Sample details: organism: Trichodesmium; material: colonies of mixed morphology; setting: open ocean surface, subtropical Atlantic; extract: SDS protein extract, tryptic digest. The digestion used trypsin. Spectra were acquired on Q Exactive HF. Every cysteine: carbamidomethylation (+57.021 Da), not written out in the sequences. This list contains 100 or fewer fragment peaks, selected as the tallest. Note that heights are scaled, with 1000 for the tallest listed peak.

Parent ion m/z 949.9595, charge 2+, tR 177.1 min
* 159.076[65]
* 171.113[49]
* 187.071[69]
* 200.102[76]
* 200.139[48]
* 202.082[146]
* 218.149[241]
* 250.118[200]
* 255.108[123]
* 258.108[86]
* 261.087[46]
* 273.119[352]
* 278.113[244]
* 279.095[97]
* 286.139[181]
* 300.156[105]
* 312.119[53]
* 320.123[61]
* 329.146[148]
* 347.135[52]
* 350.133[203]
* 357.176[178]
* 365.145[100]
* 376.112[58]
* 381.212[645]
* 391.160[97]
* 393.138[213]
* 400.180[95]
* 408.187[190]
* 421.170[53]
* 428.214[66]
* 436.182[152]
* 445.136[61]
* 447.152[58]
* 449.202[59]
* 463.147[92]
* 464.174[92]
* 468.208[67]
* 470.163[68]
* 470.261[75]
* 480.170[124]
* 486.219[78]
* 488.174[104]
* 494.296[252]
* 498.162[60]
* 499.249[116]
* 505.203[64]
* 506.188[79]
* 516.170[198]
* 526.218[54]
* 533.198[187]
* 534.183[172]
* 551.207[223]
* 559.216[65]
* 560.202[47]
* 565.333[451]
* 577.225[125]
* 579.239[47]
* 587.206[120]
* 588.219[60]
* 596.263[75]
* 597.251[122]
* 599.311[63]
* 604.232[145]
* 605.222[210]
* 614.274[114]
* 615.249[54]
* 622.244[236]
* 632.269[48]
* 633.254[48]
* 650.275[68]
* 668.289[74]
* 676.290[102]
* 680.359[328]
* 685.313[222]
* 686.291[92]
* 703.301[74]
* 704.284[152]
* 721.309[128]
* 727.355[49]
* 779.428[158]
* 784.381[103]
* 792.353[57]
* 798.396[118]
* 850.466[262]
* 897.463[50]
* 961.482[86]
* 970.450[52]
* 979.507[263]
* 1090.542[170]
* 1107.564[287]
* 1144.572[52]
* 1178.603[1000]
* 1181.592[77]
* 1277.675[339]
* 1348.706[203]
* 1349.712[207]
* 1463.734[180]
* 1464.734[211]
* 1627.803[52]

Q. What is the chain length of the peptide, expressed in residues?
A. The peptide is 18 residues long.

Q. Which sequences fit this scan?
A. ASNYDAVAQEAVDAIYAK (confidence 99%)

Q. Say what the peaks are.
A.
  159.08 b2
  171.11 internal AV
  187.07 internal DA
  200.10 internal AQ
  200.14 y2-H2O
  202.08 internal SN
  218.15 y2
  250.12 internal NY-CO
  255.11 b3-H2O
  258.11 internal QE
  273.12 b3
  278.11 internal NY
  279.10 internal YD
  286.14 internal DAV
  300.16 internal EAV
  329.15 internal AQE
  347.14 internal SNY-H2O
  350.13 internal YDA
  357.18 internal DAVA
  365.15 internal SNY
  381.21 y3
  393.14 internal NYD
  400.18 internal AQEA
  408.19 a4
  428.21 internal VAQE
  436.18 b4
  449.20 internal YDAV
  464.17 internal NYDA
  480.17 internal SNYD
  494.30 y4
  533.20 b5-H2O
  534.18 b5-NH3
  551.21 b5
  565.33 y5
  604.23 b6-H2O
  605.22 b6-NH3
  622.24 b6
  680.36 y6
  703.30 b7-H2O
  704.28 b7-NH3
  721.31 b7
  779.43 y7
  792.35 b8
  850.47 y8
  979.51 y9
  1090.54 y10-NH3
  1107.56 y10
  1178.60 y11
  1277.68 y12
  1348.71 y13
  1349.71 y13 M+1
  1463.73 y14
  1464.73 y14 M+1

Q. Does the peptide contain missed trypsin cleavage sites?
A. Missed sites: 0.

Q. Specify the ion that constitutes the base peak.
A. It is y11 at m/z 1178.603: the last 11 residues (AQEAVDAIYAK), charge 1+.

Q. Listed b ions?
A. b2, b3, b4, b5, b6, b7 and b8.